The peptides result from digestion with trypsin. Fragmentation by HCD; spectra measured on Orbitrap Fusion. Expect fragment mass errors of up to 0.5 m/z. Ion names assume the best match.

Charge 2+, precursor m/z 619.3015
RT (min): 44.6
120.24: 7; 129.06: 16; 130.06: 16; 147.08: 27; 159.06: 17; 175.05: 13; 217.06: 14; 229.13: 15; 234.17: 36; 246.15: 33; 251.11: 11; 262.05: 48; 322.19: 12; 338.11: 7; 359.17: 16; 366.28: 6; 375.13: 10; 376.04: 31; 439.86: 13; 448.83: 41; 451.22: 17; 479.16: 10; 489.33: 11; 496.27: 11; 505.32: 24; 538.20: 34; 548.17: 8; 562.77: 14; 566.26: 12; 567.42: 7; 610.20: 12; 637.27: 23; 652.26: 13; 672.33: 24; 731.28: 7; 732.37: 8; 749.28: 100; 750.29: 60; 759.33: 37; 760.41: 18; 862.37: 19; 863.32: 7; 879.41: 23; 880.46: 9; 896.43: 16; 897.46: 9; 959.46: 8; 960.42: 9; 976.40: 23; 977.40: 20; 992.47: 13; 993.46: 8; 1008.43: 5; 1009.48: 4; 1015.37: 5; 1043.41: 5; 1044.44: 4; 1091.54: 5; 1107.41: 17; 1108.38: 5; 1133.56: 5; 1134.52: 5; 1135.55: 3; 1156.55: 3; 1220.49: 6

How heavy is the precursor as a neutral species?
With 1.00728 as the proton mass, (m/z − 1.00728) × 2 = 1236.588 Da.

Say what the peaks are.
{"175.05": "y1", "229.13": "y2-NH3", "234.17": "a2", "246.15": "y2", "262.05": "b2", "359.17": "b3-NH3", "366.28": "y6-H2O++", "375.13": "y6++", "376.04": "b3", "610.20": "p-H2O++", "652.26": "y5", "749.28": "y6", "750.29": "y6 isotope", "862.37": "y7", "863.32": "y7 isotope", "959.46": "y8-NH3", "976.40": "y8", "992.47": "b8", "993.46": "b8 isotope"}

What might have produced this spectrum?
1) NFNLPYQDAR (near certain, 99%)

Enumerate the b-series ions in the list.
b2, b3 and b8.

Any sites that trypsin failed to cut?
No.